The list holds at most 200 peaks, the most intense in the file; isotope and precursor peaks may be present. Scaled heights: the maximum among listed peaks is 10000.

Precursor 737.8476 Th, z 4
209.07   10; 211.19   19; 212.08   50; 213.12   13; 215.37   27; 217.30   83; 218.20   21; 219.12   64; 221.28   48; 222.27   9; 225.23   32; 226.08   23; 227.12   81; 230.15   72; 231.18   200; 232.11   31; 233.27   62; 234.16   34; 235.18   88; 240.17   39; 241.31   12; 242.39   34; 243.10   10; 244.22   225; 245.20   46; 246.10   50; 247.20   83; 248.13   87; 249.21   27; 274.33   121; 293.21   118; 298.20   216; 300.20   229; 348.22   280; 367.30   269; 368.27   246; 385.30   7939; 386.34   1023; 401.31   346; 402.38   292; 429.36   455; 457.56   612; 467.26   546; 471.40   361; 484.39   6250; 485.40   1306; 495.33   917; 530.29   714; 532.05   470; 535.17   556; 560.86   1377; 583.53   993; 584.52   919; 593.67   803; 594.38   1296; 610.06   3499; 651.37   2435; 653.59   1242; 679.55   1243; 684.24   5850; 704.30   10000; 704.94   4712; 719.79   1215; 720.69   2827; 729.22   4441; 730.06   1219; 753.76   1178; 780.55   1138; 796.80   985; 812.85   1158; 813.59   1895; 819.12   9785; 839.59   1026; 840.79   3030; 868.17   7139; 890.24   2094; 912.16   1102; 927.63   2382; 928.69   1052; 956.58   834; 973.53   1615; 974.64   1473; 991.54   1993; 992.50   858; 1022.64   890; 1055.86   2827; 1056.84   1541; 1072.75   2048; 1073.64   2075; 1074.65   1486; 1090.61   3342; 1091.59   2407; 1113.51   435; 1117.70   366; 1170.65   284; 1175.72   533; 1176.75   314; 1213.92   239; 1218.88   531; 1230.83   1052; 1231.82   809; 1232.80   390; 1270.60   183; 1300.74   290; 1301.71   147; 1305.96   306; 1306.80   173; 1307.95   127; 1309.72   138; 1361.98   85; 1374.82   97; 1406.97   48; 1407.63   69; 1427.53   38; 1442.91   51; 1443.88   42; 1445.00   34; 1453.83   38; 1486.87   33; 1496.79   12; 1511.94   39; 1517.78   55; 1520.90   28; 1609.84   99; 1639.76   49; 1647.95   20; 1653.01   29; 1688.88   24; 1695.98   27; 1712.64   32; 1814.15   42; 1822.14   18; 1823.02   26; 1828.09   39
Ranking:
1. TDMFN(deam)NDPSFVSSPHSTGIPGSMRPLR, 0.50
2. TDMFNN(deam)DPSFVSSPHSTGIPGSMRPLR, 0.15
Measured neutral mass: 2947.361 Da
Explained peaks for the leading candidate:
348.22: b3
367.30: y3-H2O
385.30: y3
386.34: y3 isotope
457.56: y8++
467.26: a4
495.33: b4
560.86: y16+++
593.67: y17+++
610.06: b5
704.30: y20+++
704.94: y13++
753.76: y14++
780.55: y22+++
796.80: y15++
819.12: y23+++
839.59: b15++
840.79: y16++
868.17: y24+++
890.24: y17++
1055.86: y20++
1113.51: y21++

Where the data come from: organism=Arabidopsis thaliana. The proteins had been digested by trypsin. The instrument was LTQ Orbitrap Velos. Expect fragment mass errors of up to 0.5 m/z.